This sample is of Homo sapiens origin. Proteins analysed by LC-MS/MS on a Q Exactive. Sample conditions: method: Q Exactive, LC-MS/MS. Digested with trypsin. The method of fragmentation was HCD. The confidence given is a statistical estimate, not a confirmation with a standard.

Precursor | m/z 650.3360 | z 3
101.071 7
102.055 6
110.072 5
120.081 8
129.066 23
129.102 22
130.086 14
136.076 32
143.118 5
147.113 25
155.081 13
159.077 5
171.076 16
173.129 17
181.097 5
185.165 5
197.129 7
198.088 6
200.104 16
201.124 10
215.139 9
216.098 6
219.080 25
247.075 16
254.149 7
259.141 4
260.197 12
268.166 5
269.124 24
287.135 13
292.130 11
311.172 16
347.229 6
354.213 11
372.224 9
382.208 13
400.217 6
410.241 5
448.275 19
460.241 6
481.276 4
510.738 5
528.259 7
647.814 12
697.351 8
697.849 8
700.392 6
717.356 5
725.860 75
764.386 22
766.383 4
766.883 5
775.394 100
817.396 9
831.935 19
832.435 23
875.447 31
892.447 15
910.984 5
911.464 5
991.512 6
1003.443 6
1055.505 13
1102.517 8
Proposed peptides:
#1 AGASIVGVNC[Carbamidomethyl]RFGPDTSLK, 99%
Matched intensity: 65%; Cleavages seen: 11 of 18; Observed mass: 1947.986 Da
What each peak is:
a2+ 101.071
immonium F 120.081
b2+ 129.066
y1-H2O+ 129.102
y1-NH3+ 130.086
y1+ 147.113
int. GP 155.081
int. AS 159.077
int. SI-CO 173.129
int. GAS-H2O 198.088
b3+ 200.104
int. SI 201.124
int. GAS 216.098
a4+ 259.141
y2+ 260.197
b4-H2O+ 269.124
b4+ 287.135
y3+ 347.229
a5+ 372.224
b5-H2O+ 382.208
b5+ 400.217
y4+ 448.275
b6-H2O+ 481.276
y11++ 647.814
y12++ 697.351
y12++ M+1 697.849
y13++ 725.860
y14-H2O++ 766.383
y14-NH3++ 766.883
y14++ 775.394
y15++ 831.935
y15++ M+1 832.435
y16++ 875.447